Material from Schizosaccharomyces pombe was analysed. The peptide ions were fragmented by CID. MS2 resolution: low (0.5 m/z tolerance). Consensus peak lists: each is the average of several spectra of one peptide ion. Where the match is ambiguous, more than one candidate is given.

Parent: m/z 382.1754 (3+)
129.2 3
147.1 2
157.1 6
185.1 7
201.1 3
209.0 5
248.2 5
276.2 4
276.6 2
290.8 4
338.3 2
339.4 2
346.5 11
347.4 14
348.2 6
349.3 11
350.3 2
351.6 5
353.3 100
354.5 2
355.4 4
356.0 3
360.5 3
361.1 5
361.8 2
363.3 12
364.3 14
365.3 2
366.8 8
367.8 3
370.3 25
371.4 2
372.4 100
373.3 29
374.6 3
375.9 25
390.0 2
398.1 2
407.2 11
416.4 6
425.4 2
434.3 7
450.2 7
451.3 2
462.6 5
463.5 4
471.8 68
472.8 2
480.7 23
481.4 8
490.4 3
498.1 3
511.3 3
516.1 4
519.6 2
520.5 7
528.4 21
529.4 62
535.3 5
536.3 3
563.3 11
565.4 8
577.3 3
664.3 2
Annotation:
y(1): 147.1
y(2): 248.2
y(3): 349.3
y(4): 450.2
y(5): 565.4
y(8)++: 480.7
y(9)++: 529.4
y(9)+++: 353.3
b(2): 185.1
y(7)-H2O++: 407.2
y(8)-H2O++: 471.8
y(3) isotope: 350.3
y(4) isotope: 451.3
Peptide candidates:
1) SPEEHDTTTK	near certain, 99%
Calculated mass: 1143.5044 Da; Bonds covered: 7 of 9; Protein match: Uncharacterized protein PB2B4.07 (SPAPB2B4.07, Q9HDW4); Species: Schizosaccharomyces pombe